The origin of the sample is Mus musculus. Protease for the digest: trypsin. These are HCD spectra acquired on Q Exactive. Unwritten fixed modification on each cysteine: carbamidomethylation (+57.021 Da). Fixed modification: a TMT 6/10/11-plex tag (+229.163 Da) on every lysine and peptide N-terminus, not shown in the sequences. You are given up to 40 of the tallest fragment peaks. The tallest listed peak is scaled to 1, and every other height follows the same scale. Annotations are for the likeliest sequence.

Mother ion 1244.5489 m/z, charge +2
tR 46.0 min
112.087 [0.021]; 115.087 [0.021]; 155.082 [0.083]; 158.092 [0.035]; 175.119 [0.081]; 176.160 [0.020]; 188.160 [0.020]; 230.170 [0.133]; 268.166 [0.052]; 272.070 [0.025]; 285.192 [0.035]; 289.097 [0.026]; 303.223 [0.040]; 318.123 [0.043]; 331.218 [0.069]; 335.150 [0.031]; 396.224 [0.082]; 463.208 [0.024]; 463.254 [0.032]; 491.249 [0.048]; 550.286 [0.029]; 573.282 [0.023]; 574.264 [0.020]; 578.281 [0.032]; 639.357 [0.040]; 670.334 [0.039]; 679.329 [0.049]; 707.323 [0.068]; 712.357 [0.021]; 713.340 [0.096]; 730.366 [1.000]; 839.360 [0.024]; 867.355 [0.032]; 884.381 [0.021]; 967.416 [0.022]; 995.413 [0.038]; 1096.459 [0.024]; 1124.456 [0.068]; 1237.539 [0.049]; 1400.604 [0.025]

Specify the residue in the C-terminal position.
Residue: arginine (R).

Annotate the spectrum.
730.366 y(6), 230.170 tag ion, 713.340 y(6)-NH3, 155.082 int. PG, 396.224 int. PGLQ, 175.119 y(1), 331.218 b(1), 707.323 b(4), 1124.456 b(7), 268.166 int. PGL, 679.329 a(4), 1237.539 b(8), 491.249 b(2), 318.123 y(2)-NH3, 303.223 a(1), 995.413 b(6), 158.092 y(1)-NH3, 867.355 b(5), 578.281 b(3), 463.254 a(2), 335.150 y(2), 550.286 a(3), 289.097 int. CQ, 1400.604 b(9), 463.208 y(3), 1096.459 a(7), 839.360 a(5), 967.416 a(6), 112.087 imm. R-NH3

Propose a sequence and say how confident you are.
TCSECQELYWGDPGLQCR
Reliability: very strong
Next best: n/a

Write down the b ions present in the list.
b1, b2, b3, b4, b5, b6, b7, b8 and b9.

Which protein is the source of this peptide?
Laminin subunit beta-2 (Lamb2, Q61292), residues 1125 to 1142.

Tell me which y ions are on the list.
y1, y2, y3 and y6.